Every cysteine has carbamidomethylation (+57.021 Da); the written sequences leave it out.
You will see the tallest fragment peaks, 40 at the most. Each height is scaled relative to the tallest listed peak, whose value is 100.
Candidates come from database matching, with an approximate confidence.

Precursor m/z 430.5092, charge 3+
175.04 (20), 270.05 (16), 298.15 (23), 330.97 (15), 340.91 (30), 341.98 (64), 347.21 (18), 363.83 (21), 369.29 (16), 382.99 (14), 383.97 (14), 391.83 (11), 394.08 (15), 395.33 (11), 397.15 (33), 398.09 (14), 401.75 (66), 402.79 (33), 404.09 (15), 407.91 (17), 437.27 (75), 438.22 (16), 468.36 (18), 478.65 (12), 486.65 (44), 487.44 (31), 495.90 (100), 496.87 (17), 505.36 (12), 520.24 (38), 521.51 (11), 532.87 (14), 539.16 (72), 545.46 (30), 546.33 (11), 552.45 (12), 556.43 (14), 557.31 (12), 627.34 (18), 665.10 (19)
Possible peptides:
* GETEQEM(ox)YMR, 0.55
* GETEQEMYM(ox)R, 0.35
Protein match: Transcription factor tau 55 kDa subunit (TFC7, Q12415)
Residues: 133-142
Peak annotations (best match):
175.04 20 y1
270.05 16 b3-H2O
298.15 23 n/a
330.97 15 n/a
340.91 30 n/a
341.98 64 n/a
347.21 18 n/a
363.83 21 n/a
369.29 16 n/a
382.99 14 n/a
383.97 14 n/a
391.83 11 n/a
394.08 15 n/a
395.33 11 n/a
397.15 33 n/a
398.09 14 n/a
401.75 66 n/a
402.79 33 n/a
404.09 15 n/a
407.91 17 n/a
437.27 75 y6++
438.22 16 n/a
468.36 18 n/a
478.65 12 n/a
486.65 44 n/a
487.44 31 n/a
495.90 100 n/a
496.87 17 n/a
505.36 12 n/a
520.24 38 n/a
521.51 11 n/a
532.87 14 n/a
539.16 72 n/a
545.46 30 n/a
546.33 11 n/a
552.45 12 y8++
556.43 14 n/a
557.31 12 n/a
627.34 18 n/a
665.10 19 n/a

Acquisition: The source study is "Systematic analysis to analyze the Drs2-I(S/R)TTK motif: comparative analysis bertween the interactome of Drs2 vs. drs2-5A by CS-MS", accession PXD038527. Sampled organism(s): Saccharomyces cerevisiae. Experimental condition: material: cells; treatment: DSSO crosslinking 2.5 mM; extract: GFP-Trap pull-down. Proteins were subjected to digestion with trypsin. The mass spectrometer used was LTQ Orbitrap Velos, with CID as the fragmentation method. The fragment scans are low resolution (about ±0.5 m/z).